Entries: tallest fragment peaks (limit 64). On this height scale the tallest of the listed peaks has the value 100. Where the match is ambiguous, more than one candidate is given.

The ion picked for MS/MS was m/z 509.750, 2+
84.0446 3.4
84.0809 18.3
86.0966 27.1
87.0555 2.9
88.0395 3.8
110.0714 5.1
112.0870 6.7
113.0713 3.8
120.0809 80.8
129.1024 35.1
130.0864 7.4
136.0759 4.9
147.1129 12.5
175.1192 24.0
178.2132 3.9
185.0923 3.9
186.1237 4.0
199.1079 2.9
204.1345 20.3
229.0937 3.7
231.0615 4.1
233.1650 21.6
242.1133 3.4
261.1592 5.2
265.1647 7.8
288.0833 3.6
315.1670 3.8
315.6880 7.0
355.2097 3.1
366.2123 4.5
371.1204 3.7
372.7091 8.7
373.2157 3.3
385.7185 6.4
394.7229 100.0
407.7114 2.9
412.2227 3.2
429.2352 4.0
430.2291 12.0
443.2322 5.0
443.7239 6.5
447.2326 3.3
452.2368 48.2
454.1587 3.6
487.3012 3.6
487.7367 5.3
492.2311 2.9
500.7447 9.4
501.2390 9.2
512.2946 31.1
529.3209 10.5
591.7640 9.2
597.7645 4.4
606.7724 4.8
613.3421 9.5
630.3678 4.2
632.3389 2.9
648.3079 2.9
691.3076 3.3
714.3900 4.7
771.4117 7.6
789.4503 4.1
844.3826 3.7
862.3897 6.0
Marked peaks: 175.1192 (y1+), 529.3209 (y4+), 265.1647 (y4++), 630.3678 (y5+), 315.6880 (y5++), 366.2123 (y6++), 394.7229 (y7++), 452.2368 (y8++), 231.0615 (b2+), 288.0833 (b3+), 844.3826 (b8+), 512.2946 (y4-NH3+), 613.3421 (y5-NH3+), 714.3900 (y6-NH3+), 771.4117 (y7-NH3+), 385.7185 (y7-H2O++), 443.2322 (y8-H2O++), 443.7239 (y8-NH3++), 371.1204 (b4-H2O+), 88.0395 (a1+), 500.7447 (precursor-H2O++), 501.2390 (precursor-NH3++), 199.1079 (internal-TP), 355.2097 (internal-PTR), 112.0870 (imm(R-NH3))
Best candidate: DN[Deamidated]GTTPTRR
Est. probability: 99%
Modified residues: deamidation on N2; Elemental formula: C39H67N15O17; Calculated monoisotopic mass: 1017.4839 Da; Explained intensity: 48%; Backbone bonds with an ion: 6 of 8; Observed mass: 1017.485 Da; Stretches of unproven order: P6-R8

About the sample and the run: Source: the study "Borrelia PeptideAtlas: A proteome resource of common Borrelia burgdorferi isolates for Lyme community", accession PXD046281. The sample material stems from Borreliella burgdorferi. Sample conditions: run type: fraction series; strain: B31-5A4; extract: total proteome, high pH reversed-phase fractionation; fraction: fraction 2.